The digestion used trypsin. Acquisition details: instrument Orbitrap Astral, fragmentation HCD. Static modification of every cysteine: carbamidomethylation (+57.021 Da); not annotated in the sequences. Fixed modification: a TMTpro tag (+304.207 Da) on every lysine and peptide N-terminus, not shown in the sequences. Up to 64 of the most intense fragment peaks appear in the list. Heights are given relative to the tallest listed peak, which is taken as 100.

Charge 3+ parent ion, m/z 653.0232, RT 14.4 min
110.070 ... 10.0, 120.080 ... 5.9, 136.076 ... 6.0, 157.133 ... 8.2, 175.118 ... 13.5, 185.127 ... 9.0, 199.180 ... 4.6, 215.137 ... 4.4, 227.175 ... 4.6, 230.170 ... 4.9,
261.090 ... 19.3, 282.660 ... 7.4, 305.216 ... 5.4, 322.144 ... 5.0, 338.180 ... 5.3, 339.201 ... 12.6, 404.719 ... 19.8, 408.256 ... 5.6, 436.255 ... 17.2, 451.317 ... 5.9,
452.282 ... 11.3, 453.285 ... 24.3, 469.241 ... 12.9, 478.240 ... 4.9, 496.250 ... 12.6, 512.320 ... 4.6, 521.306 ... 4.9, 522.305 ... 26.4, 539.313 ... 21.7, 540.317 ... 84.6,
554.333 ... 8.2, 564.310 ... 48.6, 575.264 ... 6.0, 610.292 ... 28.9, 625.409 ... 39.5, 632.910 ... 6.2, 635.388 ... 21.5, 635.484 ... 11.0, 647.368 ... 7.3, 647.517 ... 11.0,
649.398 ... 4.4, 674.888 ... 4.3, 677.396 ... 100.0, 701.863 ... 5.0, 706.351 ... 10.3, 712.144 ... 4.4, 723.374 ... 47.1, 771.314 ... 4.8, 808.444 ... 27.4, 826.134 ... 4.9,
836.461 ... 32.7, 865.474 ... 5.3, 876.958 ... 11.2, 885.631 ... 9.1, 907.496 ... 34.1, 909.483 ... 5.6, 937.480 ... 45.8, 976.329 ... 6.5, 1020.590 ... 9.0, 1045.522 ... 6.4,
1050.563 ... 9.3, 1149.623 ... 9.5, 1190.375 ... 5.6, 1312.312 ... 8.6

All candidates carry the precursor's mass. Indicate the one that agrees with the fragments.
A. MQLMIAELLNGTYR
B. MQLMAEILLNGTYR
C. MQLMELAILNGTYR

C, sequence MQLMELAILNGTYR.

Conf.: firm
Peak labels:
mz,ion
175.118,y1+
338.180,y2+
496.250,y4+
610.292,y5+
723.374,y6+
836.461,y7+
907.496,y8+
1020.590,y9+
1149.623,y10+
436.255,b1+
564.310,b2+
677.396,b3+
808.444,b4+
937.480,b5+
1050.563,b6+
478.240,y4-H2O+
706.351,y6-NH3+
408.256,a1+
649.398,a3+
909.483,a5+
157.133,internal-LA-CO
185.127,internal-LA
199.180,internal-IL-CO
227.175,internal-IL
261.090,internal-ME
136.076,immonium Y
305.216,intact tag